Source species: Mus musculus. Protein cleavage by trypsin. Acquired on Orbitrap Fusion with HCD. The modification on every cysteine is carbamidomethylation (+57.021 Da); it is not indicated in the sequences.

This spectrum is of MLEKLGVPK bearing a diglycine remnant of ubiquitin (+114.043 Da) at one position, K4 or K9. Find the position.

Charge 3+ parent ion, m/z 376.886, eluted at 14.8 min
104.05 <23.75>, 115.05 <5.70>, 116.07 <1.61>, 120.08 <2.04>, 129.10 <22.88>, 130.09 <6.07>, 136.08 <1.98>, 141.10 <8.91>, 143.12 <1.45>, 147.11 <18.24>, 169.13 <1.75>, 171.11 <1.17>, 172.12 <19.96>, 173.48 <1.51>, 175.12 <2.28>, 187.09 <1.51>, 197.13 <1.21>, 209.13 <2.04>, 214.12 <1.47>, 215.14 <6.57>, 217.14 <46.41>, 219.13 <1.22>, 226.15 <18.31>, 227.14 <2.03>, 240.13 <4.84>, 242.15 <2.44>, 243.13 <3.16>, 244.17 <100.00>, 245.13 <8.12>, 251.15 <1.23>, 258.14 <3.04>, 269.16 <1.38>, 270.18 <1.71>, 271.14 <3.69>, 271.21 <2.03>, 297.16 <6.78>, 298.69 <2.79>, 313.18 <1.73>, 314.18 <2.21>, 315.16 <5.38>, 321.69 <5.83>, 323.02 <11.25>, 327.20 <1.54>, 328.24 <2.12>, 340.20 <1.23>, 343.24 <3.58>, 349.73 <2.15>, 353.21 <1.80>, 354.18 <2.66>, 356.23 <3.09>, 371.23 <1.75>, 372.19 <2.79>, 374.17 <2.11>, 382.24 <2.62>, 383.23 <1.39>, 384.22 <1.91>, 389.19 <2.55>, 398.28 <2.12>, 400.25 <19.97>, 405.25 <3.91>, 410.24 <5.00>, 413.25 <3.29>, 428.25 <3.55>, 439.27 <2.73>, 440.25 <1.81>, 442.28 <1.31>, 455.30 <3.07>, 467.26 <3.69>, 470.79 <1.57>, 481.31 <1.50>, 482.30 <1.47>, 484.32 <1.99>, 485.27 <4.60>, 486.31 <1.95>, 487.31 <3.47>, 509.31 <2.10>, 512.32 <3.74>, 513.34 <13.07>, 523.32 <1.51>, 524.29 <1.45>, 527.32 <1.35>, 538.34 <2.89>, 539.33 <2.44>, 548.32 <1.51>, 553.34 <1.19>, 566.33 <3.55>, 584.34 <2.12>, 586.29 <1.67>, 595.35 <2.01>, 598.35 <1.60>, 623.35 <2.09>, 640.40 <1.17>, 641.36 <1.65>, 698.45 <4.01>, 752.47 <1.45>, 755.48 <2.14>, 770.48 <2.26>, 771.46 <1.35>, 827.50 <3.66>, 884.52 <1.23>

The modification must be on K4, not on K9, to fit y1 at 147.11, y2 at 244.17 and y4 at 400.25. K4 is the modified position, so the peptide reads MLEK(gg)LGVPK.

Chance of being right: 0.99
Peak assignments:
147.11	y1 +K
244.17	y2 +P
343.24	y3 +V
400.25	y4 +G
513.34	y5 +L
755.48	y6 +K(gg)
884.52	y7 +E
245.13	b2 +ML
374.17	b3 +E
129.10	y1-H2O
130.09	y1-NH3
226.15	y2-H2O
227.14	y2-NH3
382.24	y4-H2O
383.23	y4-NH3
217.14	a2
143.12	int. LG-CO
169.13	int. VP-CO
171.11	int. LG
197.13	int. VP
215.14	int. LE-CO
243.13	int. LE
270.18	int. LGV
328.24	int. K(gg)L-CO
354.18	int. EK(gg)-H2O
356.23	int. K(gg)L
372.19	int. EK(gg)
512.32	int. K(gg)LGV
598.35	int. LEK(gg)L
104.05	Imm-M